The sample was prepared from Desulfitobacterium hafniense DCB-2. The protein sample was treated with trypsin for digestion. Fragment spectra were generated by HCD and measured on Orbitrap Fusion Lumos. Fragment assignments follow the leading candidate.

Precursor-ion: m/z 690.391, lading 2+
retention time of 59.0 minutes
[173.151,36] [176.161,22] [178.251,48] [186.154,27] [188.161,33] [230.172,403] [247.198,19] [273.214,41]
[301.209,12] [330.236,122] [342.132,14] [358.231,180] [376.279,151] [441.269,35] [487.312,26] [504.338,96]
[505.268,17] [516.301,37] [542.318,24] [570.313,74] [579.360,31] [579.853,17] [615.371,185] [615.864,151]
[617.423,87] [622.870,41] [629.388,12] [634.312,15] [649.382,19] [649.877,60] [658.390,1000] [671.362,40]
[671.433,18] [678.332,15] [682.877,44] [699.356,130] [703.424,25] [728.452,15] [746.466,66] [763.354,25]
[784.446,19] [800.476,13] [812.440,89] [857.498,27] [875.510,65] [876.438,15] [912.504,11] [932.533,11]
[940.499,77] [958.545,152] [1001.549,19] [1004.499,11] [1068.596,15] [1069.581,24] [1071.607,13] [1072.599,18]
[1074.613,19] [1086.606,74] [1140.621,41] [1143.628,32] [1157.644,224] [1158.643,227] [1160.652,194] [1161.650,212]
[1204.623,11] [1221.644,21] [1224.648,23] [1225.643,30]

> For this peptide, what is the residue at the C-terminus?
That is lysine (K).

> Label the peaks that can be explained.
376.279 → y1 +K[TMT6plex]
504.338 → y2 +Q
617.423 → y3 +L
746.466 → y4 +E
875.510 → y5 +E
358.231 → b1 +[TMT6plex]-Q
505.268 → b2 +M[Oxidation]
634.312 → b3 +E
763.354 → b4 +E
876.438 → b5 +L
1004.499 → b6 +Q
487.312 → y2-NH3
728.452 → y4-H2O
857.498 → y5-H2O
958.545 → y6-CH4SO
441.269 → b2-CH4SO
570.313 → b3-CH4SO
699.356 → b4-CH4SO
812.440 → b5-CH4SO
940.499 → b6-CH4SO
330.236 → a1
658.390 → prec-CH4SO^2+
230.172 → whole tag

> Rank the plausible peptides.
* [TMT6plex]-QM[Oxidation]EELQK[TMT6plex] (99%)

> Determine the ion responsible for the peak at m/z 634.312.
You are looking at b3 at m/z 634.312, which corresponds to the first 3 residues (QME), charge 1+.

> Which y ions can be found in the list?
y1, y2, y3, y4 and y5.